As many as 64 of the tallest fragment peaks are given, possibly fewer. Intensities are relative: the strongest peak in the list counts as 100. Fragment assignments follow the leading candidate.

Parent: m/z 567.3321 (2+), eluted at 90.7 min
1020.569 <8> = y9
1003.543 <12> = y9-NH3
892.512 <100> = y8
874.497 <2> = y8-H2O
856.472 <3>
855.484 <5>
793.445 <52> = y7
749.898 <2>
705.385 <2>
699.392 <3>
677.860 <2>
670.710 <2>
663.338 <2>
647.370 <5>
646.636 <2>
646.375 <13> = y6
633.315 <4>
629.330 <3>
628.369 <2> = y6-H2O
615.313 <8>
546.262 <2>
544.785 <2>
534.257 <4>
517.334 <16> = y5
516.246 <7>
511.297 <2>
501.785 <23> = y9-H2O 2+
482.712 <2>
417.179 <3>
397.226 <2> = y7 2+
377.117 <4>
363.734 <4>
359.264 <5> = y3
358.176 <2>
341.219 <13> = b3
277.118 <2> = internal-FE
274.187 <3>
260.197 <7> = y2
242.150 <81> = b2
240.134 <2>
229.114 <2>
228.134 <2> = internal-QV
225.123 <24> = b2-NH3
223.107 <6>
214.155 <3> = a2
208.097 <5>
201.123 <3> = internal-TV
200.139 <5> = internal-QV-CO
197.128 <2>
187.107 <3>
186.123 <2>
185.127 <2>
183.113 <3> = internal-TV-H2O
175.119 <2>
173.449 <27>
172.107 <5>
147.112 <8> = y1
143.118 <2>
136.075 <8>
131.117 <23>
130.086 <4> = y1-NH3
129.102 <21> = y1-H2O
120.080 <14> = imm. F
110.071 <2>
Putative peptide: IQVFEGTVIK
P(correct): 99%
Modified residues: none; Chemical formula: C53H88N12O15; Mass error: +0.4 ppm; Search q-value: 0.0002; From protein: Large ribosomal subunit protein bL19 (rplS, C0D0S0); Position in protein: 61-70; Protein's organism: [Clostridium] asparagiforme; Measured neutral mass: 1132.650 Da; Residues whose order the peaks leave open: G6-T7

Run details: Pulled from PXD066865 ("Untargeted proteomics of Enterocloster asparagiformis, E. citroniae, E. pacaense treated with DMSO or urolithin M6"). Study of urolithin metabolism by gut Enterocloster species. Cultures of E. asparagiformis, E. citroniae and E. pacaense were treated with urolithin M6 or DMSO vehicle, and untargeted proteomics was used to find proteins induced by the urolithin, leading to a 10-hydroxy urolithin dehydroxylase operon (uxd). Sample conditions: material: cell lysate; treatment: vehicle (DMSO); time: 4 h. Proteins were proteolysed with trypsin. MS instrument: Orbitrap Fusion.